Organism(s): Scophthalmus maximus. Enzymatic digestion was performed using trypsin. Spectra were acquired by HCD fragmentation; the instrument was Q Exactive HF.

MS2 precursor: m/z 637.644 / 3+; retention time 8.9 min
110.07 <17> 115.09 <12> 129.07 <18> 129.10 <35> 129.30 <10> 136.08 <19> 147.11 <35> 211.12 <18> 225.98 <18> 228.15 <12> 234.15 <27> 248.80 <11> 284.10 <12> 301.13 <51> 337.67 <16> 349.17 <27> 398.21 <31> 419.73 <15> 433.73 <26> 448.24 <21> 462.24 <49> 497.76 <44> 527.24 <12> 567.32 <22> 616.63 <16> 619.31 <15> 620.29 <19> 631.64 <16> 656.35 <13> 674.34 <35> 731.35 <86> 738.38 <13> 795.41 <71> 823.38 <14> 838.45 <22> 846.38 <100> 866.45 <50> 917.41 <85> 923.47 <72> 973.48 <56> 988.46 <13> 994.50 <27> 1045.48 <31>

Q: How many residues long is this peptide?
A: 21 residues.

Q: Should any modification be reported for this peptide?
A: No, none.

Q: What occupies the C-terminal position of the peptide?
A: K, that is, lysine.

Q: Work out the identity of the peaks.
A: y(1) +K 147.11, y(2) +S 234.15, y(3) +D 349.17, y(4) +V 448.24, y(6) +PE 674.34, y(6)^2+ 337.67, y(7) +G 731.35, y(8) +D 846.38, y(9) +A 917.41, y(10) +A 988.46, y(11) +G 1045.48, b(2) +AR 228.15, b(5) +PLE 567.32, b(8) +GGG 738.38, b(9) +G 795.41, b(9)^2+ 398.21, b(10) +A 866.45, b(10)^2+ 433.73, b(11) +G 923.47, b(11)^2+ 462.24, b(12) +A 994.50, b(12)^2+ 497.76, b(15)^2+ +ADG 619.31, y(1)-18 129.10, b(2)-17 211.12, a(10) 838.45, p-18^3+ 631.64, internal GA 129.07

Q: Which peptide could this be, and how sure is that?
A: ARPLEGGGGAGAADGPEVDSK (confidence 99%)

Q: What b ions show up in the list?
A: b2, b5, b8, b9, b10, b11, b12 and b15.